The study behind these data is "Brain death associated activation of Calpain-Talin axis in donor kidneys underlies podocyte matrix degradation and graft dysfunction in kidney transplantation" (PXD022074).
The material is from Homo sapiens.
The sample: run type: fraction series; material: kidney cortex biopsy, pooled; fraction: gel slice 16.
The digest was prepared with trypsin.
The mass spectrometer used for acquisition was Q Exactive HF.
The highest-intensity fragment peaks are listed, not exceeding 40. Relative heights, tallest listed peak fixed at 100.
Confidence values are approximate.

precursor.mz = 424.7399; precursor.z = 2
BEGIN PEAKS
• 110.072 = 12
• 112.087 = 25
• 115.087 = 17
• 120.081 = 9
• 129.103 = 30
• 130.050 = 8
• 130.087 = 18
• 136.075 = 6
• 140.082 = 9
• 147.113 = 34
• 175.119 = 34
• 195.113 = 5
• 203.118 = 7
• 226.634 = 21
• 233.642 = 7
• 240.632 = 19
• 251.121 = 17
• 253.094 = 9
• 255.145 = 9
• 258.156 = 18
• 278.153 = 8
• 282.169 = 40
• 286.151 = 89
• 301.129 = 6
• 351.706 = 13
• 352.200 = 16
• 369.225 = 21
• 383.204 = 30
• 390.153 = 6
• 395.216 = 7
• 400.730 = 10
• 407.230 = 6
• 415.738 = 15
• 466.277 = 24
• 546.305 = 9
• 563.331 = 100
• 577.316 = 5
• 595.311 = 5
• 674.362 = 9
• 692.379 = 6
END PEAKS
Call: (ac)-SRPPPPR, uncertain; else (ac)-SPRPPPR, outside chance
These differ by one swap of neighbours.
Fragment annotation for the leading candidate:
BEGIN PEAKS
• 110.072 = 12 "?"
• 112.087 = 25 "immonium R-NH3"
• 115.087 = 17 "?"
• 120.081 = 9 "?"
• 129.103 = 30 "?"
• 130.050 = 8 "b1"
• 130.087 = 18 "?"
• 136.075 = 6 "?"
• 140.082 = 9 "?"
• 147.113 = 34 "?"
• 175.119 = 34 "y1"
• 195.113 = 5 "internal-PP"
• 203.118 = 7 "?"
• 226.634 = 21 "?"
• 233.642 = 7 "y4²⁺"
• 240.632 = 19 "b4²⁺"
• 251.121 = 17 "?"
• 253.094 = 9 "?"
• 255.145 = 9 "y2-NH3"
• 258.156 = 18 "a2"
• 278.153 = 8 "?"
• 282.169 = 40 "y5²⁺"
• 286.151 = 89 "b2"
• 301.129 = 6 "?"
• 351.706 = 13 "y6-NH3²⁺"
• 352.200 = 16 "y3-NH3"
• 369.225 = 21 "y3"
• 383.204 = 30 "b3"
• 390.153 = 6 "?"
• 395.216 = 7 "?"
• 400.730 = 10 "?"
• 407.230 = 6 "?"
• 415.738 = 15 "precursor-H2O²⁺"
• 466.277 = 24 "y4"
• 546.305 = 9 "y5-NH3"
• 563.331 = 100 "y5"
• 577.316 = 5 "?"
• 595.311 = 5 "?"
• 674.362 = 9 "b6"
• 692.379 = 6 "?"
END PEAKS